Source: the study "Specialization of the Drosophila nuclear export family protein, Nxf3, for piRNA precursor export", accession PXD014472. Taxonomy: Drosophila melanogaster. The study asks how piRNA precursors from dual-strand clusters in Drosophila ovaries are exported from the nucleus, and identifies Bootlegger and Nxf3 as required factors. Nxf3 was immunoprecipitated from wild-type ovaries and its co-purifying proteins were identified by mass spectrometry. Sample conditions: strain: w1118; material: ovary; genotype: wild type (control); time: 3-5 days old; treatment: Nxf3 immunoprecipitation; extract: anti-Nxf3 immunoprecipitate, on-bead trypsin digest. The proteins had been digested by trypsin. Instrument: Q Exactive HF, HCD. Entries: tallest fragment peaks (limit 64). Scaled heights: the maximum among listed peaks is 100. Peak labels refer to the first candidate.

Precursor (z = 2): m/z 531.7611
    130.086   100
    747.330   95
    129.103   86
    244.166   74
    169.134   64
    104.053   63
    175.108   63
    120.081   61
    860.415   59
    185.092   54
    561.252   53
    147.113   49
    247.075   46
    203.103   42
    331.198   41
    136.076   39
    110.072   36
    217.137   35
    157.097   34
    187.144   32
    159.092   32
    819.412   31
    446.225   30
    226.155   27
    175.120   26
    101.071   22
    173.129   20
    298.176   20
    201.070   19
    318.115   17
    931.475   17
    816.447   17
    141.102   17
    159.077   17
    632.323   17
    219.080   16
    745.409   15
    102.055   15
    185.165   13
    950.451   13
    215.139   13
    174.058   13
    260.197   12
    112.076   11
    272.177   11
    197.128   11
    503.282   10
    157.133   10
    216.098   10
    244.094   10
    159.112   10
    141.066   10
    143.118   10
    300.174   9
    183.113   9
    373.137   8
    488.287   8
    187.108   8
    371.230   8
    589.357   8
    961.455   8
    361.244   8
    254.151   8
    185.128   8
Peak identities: y1 +K 147.113, y2 +P 244.166, y3 +S 331.198, y4 +D 446.225, y5 +D 561.252, y6 +W 747.330, y7 +L 860.415, y8 +T 961.455, b2 +TT 203.103, y1-H2O 129.103, y1-NH3 130.086, y2-H2O 226.155, b2-H2O 185.092, b3-H2O 298.176, a2 175.108, int TL-CO 187.144, int TL-H2O 197.128, int TL 215.139, W immonium 159.092
Rank 1: TTLWDDSPK
Certainty: 99%
Theoretical neutral mass: 1061.5029 Da | Precursor error: +4.4 ppm | Share of listed intensity explained: 50% | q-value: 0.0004 | Protein's organism: Drosophila melanogaster